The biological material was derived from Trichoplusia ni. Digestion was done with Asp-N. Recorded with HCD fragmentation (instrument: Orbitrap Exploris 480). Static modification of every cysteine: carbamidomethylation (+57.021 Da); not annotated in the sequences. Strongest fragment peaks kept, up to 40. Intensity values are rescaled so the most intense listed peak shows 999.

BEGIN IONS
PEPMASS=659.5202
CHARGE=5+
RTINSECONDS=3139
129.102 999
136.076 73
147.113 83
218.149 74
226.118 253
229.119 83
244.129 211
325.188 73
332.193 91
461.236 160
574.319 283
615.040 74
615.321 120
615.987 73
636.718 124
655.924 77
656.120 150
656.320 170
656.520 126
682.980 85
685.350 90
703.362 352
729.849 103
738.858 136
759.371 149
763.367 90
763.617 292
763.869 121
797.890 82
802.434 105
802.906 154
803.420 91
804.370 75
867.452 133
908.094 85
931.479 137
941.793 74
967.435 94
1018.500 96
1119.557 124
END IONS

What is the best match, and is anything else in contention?
1. DKVETEKDETEEQKDEIKTSEVEIENAK (very strong, 99%)

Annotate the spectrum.
y(1) (147.113), y(2) (218.149), y(3) (332.193), y(4) (461.236), y(5) (574.319), y(6) (703.362), y(7) (802.434), y(8) (931.479), y(9) (1018.500), y(10) (1119.557), y(14)²⁺ (802.906), b(2) (244.129), b(16)²⁺ (967.435), b(17)³⁺ (682.980), b(19)³⁺ (759.371), y(1)-H2O (129.102), y(6)-H2O (685.350), y(11)-H2O²⁺ (615.321), b(2)-H2O (226.118), b(3)-H2O (325.188), prec-H2O⁵⁺ (655.924), prec-NH3⁵⁺ (656.120), internal-VE (229.119), prec-NH3⁵⁺ iso1 (656.320), prec-NH3⁵⁺ iso2 (656.520)